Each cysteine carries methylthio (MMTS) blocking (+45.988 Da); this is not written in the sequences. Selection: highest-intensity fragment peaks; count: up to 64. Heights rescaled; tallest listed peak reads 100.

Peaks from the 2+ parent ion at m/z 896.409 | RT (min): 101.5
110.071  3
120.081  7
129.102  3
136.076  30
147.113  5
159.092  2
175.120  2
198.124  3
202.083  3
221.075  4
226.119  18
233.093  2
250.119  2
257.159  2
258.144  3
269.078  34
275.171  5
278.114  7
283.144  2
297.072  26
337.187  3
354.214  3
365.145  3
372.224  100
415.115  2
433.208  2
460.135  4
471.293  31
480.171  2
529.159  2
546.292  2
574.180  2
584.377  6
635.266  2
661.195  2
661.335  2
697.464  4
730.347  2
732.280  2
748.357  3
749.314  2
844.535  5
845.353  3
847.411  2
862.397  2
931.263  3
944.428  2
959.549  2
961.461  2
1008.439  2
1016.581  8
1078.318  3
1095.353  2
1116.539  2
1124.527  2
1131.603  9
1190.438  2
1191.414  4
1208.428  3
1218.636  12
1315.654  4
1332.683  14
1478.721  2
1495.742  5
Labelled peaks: 147.11 (y1), 275.17 (y2), 372.22 (y3), 471.29 (y4), 584.38 (y5), 697.46 (y6), 844.54 (y7), 959.55 (y8), 1016.58 (y9), 1131.60 (y10), 1218.64 (y11), 1332.68 (y12), 1495.74 (y13), 297.07 (b2), 460.14 (b3), 574.18 (b4), 1095.35 (b9), 1208.43 (b10), 129.10 (y1-H2O), 257.16 (y2-H2O), 258.14 (y2-NH3), 354.21 (y3-H2O), 1315.65 (y12-NH3), 1478.72 (y13-NH3), 931.26 (b8-NH3), 1078.32 (b9-NH3), 1190.44 (b10-H2O), 1191.41 (b10-NH3), 269.08 (a2), 198.12 (internal PQ-CO), 202.08 (internal NS), 226.12 (internal PQ), 250.12 (internal YN-CO), 278.11 (internal YN), 365.15 (internal YNS), 433.21 (internal GDFL), 480.17 (internal YNSD), 120.08 (Imm-F), 136.08 (Imm-Y)
Match: CFYNSDGDFLIVPQK - secure
Formula: C81H118N18O24S2
Theoretical neutral mass: 1790.8008 Da
Bond coverage: 13 of 14
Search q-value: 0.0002
Observed mass: 1790.803 Da
Order not fixed by the main ion series: C1-F2

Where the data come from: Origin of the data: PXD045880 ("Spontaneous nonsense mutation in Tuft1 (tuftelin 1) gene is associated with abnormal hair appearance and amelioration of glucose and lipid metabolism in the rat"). Source organism: Rattus norvegicus. The sample: strain: BXH6 recombinant inbred; material: liver; genotype: Tuft1 nonsense mutant. For digestion, trypsin was used. Tandem mass spectra were obtained on Orbitrap Exploris 480 by means of HCD fragmentation.